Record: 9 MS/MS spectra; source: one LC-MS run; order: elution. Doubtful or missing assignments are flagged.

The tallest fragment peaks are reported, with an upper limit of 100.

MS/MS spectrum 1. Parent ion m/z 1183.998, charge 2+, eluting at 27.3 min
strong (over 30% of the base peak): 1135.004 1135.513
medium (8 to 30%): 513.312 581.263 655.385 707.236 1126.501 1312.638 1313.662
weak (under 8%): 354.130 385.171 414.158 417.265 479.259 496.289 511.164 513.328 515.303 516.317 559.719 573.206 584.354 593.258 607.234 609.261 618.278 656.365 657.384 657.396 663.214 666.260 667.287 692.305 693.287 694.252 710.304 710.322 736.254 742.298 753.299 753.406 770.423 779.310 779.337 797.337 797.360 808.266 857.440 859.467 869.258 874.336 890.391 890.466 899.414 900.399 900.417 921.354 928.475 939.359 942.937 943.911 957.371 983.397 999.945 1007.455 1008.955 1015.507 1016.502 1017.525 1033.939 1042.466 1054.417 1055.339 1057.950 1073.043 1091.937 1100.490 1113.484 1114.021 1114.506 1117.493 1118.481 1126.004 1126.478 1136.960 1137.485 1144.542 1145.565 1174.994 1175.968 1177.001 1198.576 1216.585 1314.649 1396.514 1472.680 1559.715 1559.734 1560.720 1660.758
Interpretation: S[Phospho]VSESHTSC[Carbamidomethyl]PAESASDAAPLQR (fairly high)
Bonds covered: 16 of 21
Peak identities:
1135.51 prec-H3PO4++ 13C
1135.00 prec-H3PO4++
655.39 y(6)
707.24 b(6)
1312.64 y(13)
513.31 y(4)
857.44 y(8)
609.26 b(6)-H3PO4
1042.47 y(20)-NH3++
1660.76 y(16)
1100.49 y(21)++
710.30 b(7)-H3PO4
584.35 y(5)
899.41 y(17)++
942.94 y(18)++
1007.46 y(19)++
797.34 b(8)-H3PO4
770.42 y(7)
928.48 y(9)
957.37 b(9)-H3PO4
1144.54 y(11)
1472.68 y(14)
890.39 y(17)-H2O++
496.29 y(4)-NH3
1015.51 y(10)
1055.34 b(9)
1174.99 prec-H2O++
1054.42 b(10)-H3PO4
1198.58 y(12)-NH3
1559.72 y(15)
385.17 b(4)-H3PO4

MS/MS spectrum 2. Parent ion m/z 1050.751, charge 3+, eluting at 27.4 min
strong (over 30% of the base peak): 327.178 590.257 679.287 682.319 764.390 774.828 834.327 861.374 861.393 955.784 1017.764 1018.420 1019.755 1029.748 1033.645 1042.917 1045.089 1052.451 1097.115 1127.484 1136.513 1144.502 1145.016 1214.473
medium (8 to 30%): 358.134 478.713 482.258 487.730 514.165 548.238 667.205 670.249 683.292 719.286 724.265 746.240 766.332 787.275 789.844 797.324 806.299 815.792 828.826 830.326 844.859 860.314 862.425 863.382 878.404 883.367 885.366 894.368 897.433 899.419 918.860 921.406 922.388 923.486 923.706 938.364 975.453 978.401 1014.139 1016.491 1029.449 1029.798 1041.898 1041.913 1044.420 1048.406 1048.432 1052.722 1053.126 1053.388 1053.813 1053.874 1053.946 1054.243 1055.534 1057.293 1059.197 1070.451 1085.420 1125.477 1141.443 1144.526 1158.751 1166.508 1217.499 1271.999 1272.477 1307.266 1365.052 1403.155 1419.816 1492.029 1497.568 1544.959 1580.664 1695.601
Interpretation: RTS[Phospho]PSDGAM[Oxidation]ANYESTEVMGDGESAHDSPR (medium); alternatively RT[Phospho]SPSDGAM[Oxidation]ANYESTEVMGDGESAHDSPR (very low)
Positional isomers that this scan does not fully resolve.
Peak identities (top candidate):
679.29 y(13)++
834.33 b(8)-H2O
1045.09 prec-NH3+++
327.18 b(3)-H3PO4
1052.45 y(10)-H2O
1127.48 y(11)
682.32 y(6)
938.36 b(17)-NH3++
724.27 b(6)
1497.57 y(28)++
1141.44 y(21)-NH3++
1070.45 y(10)
1053.39 b(10)-NH3

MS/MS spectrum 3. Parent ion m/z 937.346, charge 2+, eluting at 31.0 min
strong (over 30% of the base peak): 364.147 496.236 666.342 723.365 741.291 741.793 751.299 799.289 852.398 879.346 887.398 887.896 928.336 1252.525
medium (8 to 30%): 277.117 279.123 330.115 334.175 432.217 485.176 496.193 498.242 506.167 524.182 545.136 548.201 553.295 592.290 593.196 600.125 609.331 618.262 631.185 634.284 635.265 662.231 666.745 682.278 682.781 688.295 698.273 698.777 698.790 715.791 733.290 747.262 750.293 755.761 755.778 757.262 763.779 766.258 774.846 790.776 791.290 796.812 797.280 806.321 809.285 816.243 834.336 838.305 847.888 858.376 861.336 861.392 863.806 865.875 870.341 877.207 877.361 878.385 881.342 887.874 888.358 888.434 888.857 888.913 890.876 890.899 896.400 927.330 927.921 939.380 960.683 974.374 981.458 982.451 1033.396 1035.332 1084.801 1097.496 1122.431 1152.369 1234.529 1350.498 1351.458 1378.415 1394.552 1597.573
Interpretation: FESC[Carbamidomethyl]SS[Phospho]DEEGGLYEGK (low); alternatively FESC[Carbamidomethyl]S[Phospho]SDEEGGLYEGK (very low)
Positional isomers that this scan does not fully resolve.
Peak identities (top candidate):
496.24 y(4)
723.37 y(7)
666.34 y(6)
852.40 y(8)
928.34 prec-H2O++
799.29 y(14)++
364.15 b(3)
1252.53 y(12)-H3PO4
277.12 b(2)
524.18 b(4)
888.86 prec-H3PO4++ 13C
750.29 y(14)-H3PO4++
609.33 y(5)
506.17 b(4)-H2O
666.75 y(12)-H2O++
1350.50 y(12)
863.81 y(15)++
334.18 internal-GLY
593.20 b(5)-H2O
1597.57 y(14)
755.78 y(13)++
790.78 y(14)-NH3++
747.26 y(13)-NH3++
888.36 prec-H3PO4++
981.46 y(9)
592.29 y(5)-NH3

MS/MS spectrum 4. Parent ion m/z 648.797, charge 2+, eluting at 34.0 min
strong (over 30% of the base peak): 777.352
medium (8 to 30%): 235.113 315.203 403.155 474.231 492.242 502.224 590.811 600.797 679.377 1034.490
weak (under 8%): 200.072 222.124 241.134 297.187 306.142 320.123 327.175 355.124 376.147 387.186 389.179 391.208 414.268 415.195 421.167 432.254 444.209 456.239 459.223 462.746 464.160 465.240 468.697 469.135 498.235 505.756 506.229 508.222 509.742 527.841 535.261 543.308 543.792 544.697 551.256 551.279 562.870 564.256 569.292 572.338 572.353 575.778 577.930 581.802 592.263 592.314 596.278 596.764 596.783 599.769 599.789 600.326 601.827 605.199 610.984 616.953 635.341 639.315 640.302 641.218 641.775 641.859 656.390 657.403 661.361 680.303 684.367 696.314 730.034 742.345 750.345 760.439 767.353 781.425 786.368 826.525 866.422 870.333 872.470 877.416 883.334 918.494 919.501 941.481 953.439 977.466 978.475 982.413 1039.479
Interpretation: LGSS[Phospho]SEIEVPAK (medium); alternatively LGS[Phospho]SSEIEVPAK (very low)
Positional isomers that this scan does not fully resolve.
Peak identities (top candidate):
315.20 y(3)
872.47 y(8)
656.39 y(6)
414.27 y(4)
640.30 prec-NH3++
592.26 y(11)++
1039.48 y(9)
641.22 b(6)
982.41 b(9)
883.33 b(8)
941.48 y(9)-H3PO4
543.31 y(5)

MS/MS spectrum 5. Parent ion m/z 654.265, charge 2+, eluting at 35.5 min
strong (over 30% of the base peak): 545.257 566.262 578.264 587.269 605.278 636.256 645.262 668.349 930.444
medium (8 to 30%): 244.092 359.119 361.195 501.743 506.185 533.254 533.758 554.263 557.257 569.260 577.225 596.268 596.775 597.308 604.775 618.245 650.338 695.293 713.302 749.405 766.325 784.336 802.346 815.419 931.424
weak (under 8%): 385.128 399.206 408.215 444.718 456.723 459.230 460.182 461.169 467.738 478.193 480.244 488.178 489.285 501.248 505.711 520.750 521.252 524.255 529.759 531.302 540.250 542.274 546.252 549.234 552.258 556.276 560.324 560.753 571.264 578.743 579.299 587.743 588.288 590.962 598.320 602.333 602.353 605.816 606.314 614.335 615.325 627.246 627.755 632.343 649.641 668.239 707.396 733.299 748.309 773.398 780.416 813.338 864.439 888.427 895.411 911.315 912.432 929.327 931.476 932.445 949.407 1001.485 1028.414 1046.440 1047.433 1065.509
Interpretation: DGAGPRS[Phospho]EPADR (medium)
Peak identities:
587.27 y(5)
645.26 prec-H2O++
605.28 prec-H3PO4++
569.26 y(5)-H2O
554.26 b(6)
244.09 b(3)
1047.43 y(9)-NH3
1046.44 y(9)-H2O
587.74 y(11)-H2O++

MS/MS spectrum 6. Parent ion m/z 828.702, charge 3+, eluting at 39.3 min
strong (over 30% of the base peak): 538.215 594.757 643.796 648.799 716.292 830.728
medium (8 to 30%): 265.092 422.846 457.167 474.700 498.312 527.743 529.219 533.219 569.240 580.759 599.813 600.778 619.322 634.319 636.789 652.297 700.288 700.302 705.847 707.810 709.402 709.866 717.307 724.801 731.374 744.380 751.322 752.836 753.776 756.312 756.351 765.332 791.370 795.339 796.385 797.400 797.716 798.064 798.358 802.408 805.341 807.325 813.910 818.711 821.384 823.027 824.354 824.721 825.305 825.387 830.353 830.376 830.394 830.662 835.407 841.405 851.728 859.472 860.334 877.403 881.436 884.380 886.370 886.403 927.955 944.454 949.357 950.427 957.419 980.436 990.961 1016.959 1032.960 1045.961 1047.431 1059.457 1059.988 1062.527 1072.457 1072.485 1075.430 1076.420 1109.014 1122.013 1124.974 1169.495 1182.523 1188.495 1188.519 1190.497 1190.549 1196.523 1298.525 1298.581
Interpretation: KENC[Carbamidomethyl]PAC[Carbamidomethyl]SQLPQNIQFS[Phospho]PSAK (medium); alternatively KENC[Carbamidomethyl]PAC[Carbamidomethyl]SQLPQNIQFSPS[Phospho]AK (very low)
Positional isomers that this scan does not fully resolve.
Peak identities (top candidate):
648.80 y(11)++
594.76 b(10)++
538.22 b(9)++
716.29 y(6)
599.81 y(11)-H3PO4++
700.30 b(6)
1188.52 b(10)
927.96 y(17)-H3PO4++
860.33 b(7)
884.38 y(15)-NH3++
823.03 prec-NH3+++
1124.97 b(19)-H2O++
1047.43 a(9)
1182.52 y(10)-NH3
1075.43 b(9)
1169.50 b(20)++
859.47 y(8)-H3PO4

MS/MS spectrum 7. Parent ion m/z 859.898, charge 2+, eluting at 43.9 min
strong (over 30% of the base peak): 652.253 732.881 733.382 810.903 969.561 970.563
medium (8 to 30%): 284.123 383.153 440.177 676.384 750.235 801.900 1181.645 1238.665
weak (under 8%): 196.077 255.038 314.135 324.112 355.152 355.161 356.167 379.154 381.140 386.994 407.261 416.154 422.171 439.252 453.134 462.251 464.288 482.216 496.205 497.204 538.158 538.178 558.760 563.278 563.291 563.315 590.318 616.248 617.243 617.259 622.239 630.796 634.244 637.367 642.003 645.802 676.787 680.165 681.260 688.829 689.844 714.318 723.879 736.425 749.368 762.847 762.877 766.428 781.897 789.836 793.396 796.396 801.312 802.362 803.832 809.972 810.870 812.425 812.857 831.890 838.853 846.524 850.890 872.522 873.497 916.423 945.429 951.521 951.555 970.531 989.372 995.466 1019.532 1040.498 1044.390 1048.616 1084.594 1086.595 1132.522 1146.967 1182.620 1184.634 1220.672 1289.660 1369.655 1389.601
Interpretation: S[Phospho]SPEGPDPPVLTEVSK (medium); alternatively SS[Phospho]PEGPDPPVLTEVSK (very low)
Positional isomers that this scan does not fully resolve.
Peak identities (top candidate):
810.90 prec-H3PO4++
970.56 y(9) 13C
969.56 y(9)
652.25 b(7)-H3PO4
733.38 y(14)++ 13C
732.88 y(14)++
676.38 y(6)
750.24 b(7)
1238.67 y(12)
284.12 internal-PEG
383.15 b(4)-H3PO4
1181.65 y(11)
440.18 b(5)-H3PO4
462.25 y(4)
538.16 b(5)
496.21 internal-PEGPD
314.14 internal-SPE
872.52 y(8)
850.89 prec-H2O++
1220.67 y(12)-H2O
1084.59 y(10)
945.43 b(10)-H3PO4
255.04 b(2)
951.56 y(9)-H2O
723.88 y(14)-H2O++

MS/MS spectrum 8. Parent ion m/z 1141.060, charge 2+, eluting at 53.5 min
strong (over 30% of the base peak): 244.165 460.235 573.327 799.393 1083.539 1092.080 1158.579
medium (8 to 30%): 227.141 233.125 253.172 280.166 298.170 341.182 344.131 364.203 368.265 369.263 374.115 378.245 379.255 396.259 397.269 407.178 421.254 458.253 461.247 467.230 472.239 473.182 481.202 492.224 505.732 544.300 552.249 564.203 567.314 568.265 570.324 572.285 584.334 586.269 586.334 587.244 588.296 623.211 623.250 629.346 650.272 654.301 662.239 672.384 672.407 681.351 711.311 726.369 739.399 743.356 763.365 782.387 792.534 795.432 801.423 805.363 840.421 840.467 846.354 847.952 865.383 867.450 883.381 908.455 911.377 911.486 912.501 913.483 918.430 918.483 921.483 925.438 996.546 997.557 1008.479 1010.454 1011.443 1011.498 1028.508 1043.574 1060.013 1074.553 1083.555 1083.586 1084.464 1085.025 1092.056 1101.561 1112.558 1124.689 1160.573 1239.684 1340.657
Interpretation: KVSVS[Phospho]ESNVLLDEEVLTDPK (low); alternatively KVS[Phospho]VSESNVLLDEEVLTDPK (very low); alternatively KVSVSES[Phospho]NVLLDEEVLTDPK (very low)
Positional isomers that this scan does not fully resolve.
Peak identities (top candidate):
244.17 y(2)
1158.58 y(10)
460.24 y(4)
396.26 b(4)-H2O
1092.06 prec-H3PO4++
911.38 b(8)
672.38 y(6)
1010.45 b(9)
341.18 y(3)-H2O
805.36 b(14)++
374.12 internal-DEE
883.38 a(8)
801.42 y(7)
298.17 b(3)-NH3
473.18 internal-DEEV

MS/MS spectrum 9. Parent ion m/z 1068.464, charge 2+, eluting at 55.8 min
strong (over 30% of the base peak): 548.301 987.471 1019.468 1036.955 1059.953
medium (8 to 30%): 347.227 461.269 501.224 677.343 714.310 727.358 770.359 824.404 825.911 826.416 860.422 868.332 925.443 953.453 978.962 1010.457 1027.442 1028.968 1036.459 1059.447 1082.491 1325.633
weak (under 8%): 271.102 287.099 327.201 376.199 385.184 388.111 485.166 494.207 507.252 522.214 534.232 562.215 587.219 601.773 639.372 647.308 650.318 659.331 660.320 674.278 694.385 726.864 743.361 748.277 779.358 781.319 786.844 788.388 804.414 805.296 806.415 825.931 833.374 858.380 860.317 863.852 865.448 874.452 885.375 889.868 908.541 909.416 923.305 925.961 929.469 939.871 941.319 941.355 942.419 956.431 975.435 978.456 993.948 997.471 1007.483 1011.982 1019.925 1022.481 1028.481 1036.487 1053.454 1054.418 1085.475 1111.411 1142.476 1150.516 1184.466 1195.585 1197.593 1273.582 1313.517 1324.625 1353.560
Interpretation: [Acetyl]-M[Oxidation]ES[Phospho]PTKEIEEFESNSLK (high)
Bonds covered: 12 of 16
Peak identities:
1019.47 prec-H3PO4++
1059.95 prec-NH3++
548.30 y(5)
1036.96 prec-CH4SO++ 13C
1036.46 prec-CH4SO++
461.27 y(4)
826.42 y(14)++ 13C
677.34 y(6)
1059.45 prec-H2O++
714.31 b(6)-H3PO4
953.45 y(8)
824.40 y(7)
860.42 y(15)-H3PO4++
347.23 y(3)
825.91 y(14)++
1082.49 y(9)
1195.59 y(10)
1054.42 b(8)
1085.48 b(9)-H3PO4
660.32 y(6)-NH3
956.43 b(8)-H3PO4
327.20 internal-PTK
659.33 y(6)-H2O
485.17 b(4)-H3PO4
388.11 b(3)-H3PO4
726.86 y(12)++
889.87 b(15)-H3PO4++
1324.63 y(11)
909.42 y(15)++
941.32 b(7)
806.42 y(7)-H2O
923.31 b(7)-H2O

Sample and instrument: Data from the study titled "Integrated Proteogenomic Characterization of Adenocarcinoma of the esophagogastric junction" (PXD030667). The biological material was derived from Homo sapiens. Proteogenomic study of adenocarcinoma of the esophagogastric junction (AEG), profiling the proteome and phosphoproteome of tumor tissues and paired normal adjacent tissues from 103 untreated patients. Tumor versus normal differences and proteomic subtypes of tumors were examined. The protease here was trypsin. Source instrument: autoflex.